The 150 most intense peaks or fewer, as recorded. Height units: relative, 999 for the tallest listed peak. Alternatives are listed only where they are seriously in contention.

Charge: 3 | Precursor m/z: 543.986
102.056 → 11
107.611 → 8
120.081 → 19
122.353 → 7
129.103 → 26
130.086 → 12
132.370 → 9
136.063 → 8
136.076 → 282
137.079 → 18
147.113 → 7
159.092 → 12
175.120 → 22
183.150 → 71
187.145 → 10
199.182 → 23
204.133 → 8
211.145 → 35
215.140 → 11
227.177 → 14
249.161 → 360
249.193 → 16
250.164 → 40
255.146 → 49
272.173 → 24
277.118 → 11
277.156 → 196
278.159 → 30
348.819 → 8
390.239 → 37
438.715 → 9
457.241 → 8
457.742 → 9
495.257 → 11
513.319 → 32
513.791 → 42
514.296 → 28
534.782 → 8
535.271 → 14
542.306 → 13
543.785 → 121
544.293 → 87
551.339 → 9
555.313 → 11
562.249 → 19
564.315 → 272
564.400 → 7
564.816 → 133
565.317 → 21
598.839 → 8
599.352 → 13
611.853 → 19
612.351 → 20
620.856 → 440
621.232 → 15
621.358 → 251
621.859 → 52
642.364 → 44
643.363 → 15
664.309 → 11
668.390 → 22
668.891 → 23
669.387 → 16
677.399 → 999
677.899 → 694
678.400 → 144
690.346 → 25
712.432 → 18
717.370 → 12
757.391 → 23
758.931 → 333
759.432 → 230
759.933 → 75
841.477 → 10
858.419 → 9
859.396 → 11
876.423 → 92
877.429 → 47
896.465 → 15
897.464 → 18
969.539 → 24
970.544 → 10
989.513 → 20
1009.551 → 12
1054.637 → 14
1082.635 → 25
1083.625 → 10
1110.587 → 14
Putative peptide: LYLLTLRDEGALPR [near certain, 99%]
PTMs: none | Calculated monoisotopic mass: 1628.9250 Da | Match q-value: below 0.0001 | Observed mass: 1628.936 Da | Residues the ladder does not order: L6-R7, G10-L12
What each peak is: 102.06 -> immonium E, 136.08 -> immonium Y, 137.08 -> immonium Y isotope, 175.12 -> y1, 183.15 -> int. LP-CO, 187.15 -> int. LT-CO, 199.18 -> int. LL-CO, 211.15 -> int. LP, 215.14 -> int. LT, 227.18 -> int. LL, 249.16 -> a2, 250.16 -> a2 isotope, 255.15 -> y2-NH3, 272.17 -> y2, 277.16 -> b2, 278.16 -> b2 isotope, 390.24 -> b3, 513.32 -> y5, 513.79 -> y9++, 514.30 -> y9++ isotope, 555.31 -> y10-H2O++, 564.32 -> y10++, 564.82 -> y10++ isotope, 565.32 -> y10++ 2nd isotope, 611.85 -> y11-H2O++, 612.35 -> y11-H2O++ isotope, 620.86 -> y11++, 621.36 -> y11++ isotope, 621.86 -> y11++ 2nd isotope, 642.36 -> y6, 643.36 -> y6 isotope, 668.39 -> y12-H2O++, 668.89 -> y12-NH3++, 669.39 -> y12-NH3++ isotope, 677.40 -> y12++, 677.90 -> y12++ isotope, 678.40 -> y12++ 2nd isotope, 757.39 -> y7, 758.93 -> y13++, 759.43 -> y13++ isotope, 759.93 -> y13++ 2nd isotope, 896.47 -> y8-NH3, 1009.55 -> y9-NH3, 1110.59 -> y10-NH3

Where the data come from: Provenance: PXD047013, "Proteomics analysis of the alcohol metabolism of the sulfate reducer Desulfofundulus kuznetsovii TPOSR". organism=Desulfofundulus sp. TPOSR. Recorded for this sample: strain: TPOSR (DSM 110707); genome: GCF_011393055.1; material: cells; treatment: lactate (20 mM) as electron donor; time: mid-exponential phase. Proteins were digested with trypsin. Fragmentation: HCD; instrument: Orbitrap Exploris 480.